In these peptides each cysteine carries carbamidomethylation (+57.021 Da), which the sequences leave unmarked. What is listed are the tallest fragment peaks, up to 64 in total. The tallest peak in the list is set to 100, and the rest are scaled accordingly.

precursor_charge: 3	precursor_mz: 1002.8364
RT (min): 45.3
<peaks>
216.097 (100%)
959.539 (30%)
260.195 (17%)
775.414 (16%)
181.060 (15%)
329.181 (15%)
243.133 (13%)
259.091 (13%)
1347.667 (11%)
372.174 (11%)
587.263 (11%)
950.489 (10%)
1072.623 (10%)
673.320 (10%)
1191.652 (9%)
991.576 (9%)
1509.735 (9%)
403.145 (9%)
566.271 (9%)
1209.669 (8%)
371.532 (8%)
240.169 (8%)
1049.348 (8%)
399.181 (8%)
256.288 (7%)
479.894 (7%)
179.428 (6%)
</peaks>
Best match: SQIEEYLDFYGGPGIQHIAIATDDIIK - high, 90%
Modified residues: none | Molecular formula: C137H208N32O44 | Calculated mass: 3005.5022 Da | Precursor error: -4.9 ppm | Matched intensity: 67% | Bond coverage: 8 of 26 | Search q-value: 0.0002 | Species: Flavobacterium johnsoniae | Measured neutral mass: 3005.487 Da | Order not shown by the fragments: S1-Q2, Y6-Q16, A19-I20, A21-I25, I26-K27
Explained peaks:
b2	216.097
internal IE	243.133
internal EE	259.091
y2	260.195
b3	329.181
internal IEE	372.174
internal ATDD	403.145
b5	587.263
y7	775.414
y9	959.539
y10	1072.623
y11-H2O	1191.652
y11	1209.669

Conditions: Derived from Flavobacterium johnsoniae UW101. Sample details: strain: UW101; material: soluble fraction; extract: SDS-PAGE gel bands, trypsin digest. Digested with trypsin. Run on Orbitrap Fusion Lumos.